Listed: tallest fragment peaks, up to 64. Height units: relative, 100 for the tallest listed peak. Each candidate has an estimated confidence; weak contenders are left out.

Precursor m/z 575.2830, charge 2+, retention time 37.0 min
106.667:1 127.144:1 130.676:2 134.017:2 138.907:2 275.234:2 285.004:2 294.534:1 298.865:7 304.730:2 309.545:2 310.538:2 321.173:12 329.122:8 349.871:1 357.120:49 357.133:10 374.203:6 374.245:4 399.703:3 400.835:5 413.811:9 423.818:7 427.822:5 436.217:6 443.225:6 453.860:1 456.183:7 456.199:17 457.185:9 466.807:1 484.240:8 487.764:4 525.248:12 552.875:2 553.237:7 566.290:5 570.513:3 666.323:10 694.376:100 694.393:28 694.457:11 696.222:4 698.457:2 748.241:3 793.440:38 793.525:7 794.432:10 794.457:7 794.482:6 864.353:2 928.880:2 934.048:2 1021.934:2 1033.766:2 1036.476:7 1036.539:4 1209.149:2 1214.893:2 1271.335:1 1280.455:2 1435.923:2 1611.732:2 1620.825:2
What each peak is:
y3 321.173
y4 484.240
y6 694.376
y7 793.440
y8 1036.476
b2 357.120
b3 456.183
b4 553.237
b5 666.323
a2 329.122
a4 525.248
internal PLY 374.203
Candidates, best first:
- LY[Phospho]VPLYSSK, probability 99%
Monoisotopic mass: 1148.5519 Da | Precursor mass error: -0.4 ppm | Share of listed intensity explained: 54% | Bond coverage: 6 of 8 | Taxon: Homo sapiens | Precursor neutral mass: 1148.551 Da | Order not shown by the fragments: S7-K9

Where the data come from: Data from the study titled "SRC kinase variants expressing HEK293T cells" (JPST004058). The sample analysed here came from Homo sapiens. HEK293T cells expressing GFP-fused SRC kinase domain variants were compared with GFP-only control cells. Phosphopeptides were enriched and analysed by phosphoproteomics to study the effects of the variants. Recorded for this sample: strain: HEK293T; material: cell lysate; extract: TiO2 phosphopeptide enrichment. Enzyme: trypsin.